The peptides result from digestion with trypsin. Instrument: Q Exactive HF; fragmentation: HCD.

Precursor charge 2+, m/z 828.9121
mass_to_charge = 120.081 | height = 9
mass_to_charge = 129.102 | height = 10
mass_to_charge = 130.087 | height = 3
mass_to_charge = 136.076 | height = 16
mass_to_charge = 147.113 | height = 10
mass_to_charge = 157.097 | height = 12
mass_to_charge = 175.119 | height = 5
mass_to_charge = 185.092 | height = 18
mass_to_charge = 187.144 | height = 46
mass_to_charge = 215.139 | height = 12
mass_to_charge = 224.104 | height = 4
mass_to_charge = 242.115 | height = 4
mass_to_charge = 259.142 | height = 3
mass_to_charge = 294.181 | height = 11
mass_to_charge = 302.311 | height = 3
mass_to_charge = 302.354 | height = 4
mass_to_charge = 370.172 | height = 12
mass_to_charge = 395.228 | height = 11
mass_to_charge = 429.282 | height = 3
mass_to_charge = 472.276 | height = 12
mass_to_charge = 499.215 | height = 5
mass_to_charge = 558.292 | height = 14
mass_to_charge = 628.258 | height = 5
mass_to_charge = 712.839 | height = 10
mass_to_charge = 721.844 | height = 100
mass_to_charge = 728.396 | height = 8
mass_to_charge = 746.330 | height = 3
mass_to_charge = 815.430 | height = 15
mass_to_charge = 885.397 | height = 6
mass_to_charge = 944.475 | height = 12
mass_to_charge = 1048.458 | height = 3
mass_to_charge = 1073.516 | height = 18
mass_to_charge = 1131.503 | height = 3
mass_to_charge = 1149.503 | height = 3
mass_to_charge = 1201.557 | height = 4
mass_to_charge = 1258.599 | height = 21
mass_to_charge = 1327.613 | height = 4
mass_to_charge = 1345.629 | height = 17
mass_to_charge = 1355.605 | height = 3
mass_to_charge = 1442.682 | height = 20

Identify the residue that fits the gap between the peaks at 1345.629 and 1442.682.
The step is 97.053; proline (P) has residue mass 97.053 and matches it.

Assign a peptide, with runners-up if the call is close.
* TLPSGQEESGIYTFK: 99%

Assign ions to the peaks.
y1 147.11, y2 294.18, y3 395.23, y4 558.29, y6 728.40, y7 815.43, y8 944.48, y9 1073.52, y11 1258.60, y12 1345.63, y13 1442.68, y13++ 721.84, b2 215.14, y1-H2O 129.10, y1-NH3 130.09, y12-H2O 1327.61, y13-H2O++ 712.84, a2 187.14, int(PS-CO) 157.10, int(PS) 185.09, int(PSG-H2O) 224.10, int(PSG) 242.12, int(PSGQ) 370.17, int(PSGQE) 499.22, int(PSGQEE) 628.26, F immonium 120.08, Y immonium 136.08

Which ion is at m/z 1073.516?
The peak at m/z 1073.516 belongs to y9, i.e. the last 9 residues (EESGIYTFK), charge 1+.